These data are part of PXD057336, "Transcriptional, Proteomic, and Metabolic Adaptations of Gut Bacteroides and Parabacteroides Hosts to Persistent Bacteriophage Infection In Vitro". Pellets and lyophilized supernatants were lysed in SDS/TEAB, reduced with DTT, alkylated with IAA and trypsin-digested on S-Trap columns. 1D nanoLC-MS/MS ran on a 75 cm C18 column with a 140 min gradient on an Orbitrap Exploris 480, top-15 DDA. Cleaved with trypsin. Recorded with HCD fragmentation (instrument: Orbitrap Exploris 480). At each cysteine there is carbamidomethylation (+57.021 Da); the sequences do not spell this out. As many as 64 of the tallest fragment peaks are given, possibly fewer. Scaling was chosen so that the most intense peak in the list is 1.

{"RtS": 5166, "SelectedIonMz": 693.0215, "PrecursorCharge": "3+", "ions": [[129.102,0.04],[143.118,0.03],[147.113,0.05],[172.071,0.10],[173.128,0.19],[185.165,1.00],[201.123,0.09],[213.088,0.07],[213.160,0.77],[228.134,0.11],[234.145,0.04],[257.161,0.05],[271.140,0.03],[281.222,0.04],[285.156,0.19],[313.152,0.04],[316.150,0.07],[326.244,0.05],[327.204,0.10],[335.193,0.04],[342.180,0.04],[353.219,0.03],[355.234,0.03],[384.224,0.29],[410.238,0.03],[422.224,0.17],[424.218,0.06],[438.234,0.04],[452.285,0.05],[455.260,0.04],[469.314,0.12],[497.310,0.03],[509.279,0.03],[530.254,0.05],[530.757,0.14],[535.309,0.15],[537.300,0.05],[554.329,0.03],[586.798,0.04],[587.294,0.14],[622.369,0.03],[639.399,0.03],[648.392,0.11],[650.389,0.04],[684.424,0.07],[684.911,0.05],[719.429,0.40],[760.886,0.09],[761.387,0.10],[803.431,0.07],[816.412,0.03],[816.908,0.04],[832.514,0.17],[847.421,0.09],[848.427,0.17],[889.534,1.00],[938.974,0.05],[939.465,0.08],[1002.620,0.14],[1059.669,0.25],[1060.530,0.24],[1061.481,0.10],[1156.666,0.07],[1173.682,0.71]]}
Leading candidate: SLDLQPYVDKVSDEPLMK
Confidence: 0.60
Neutral mass: 2076.043 Da
Marked peaks: 129.102 y1-H2O, 147.113 y1, 173.128 a2, 201.123 b2, 316.150 b3, 760.886 y13^2+, 761.387 y13^2+ isotope, 938.974 y16^2+
Apparently also in the isolation window: VINGLGIAIISTSK [z=2] - 213.160 b2, 234.145 y2, 327.204 b3, 335.193 y3, 384.224 b4, 422.224 y4, 497.310 b5, 535.309 y5, 554.329 b6, 648.392 y6, 719.429 y7, 832.514 y8, 889.534 y9, 1002.620 y10, 1173.682 y12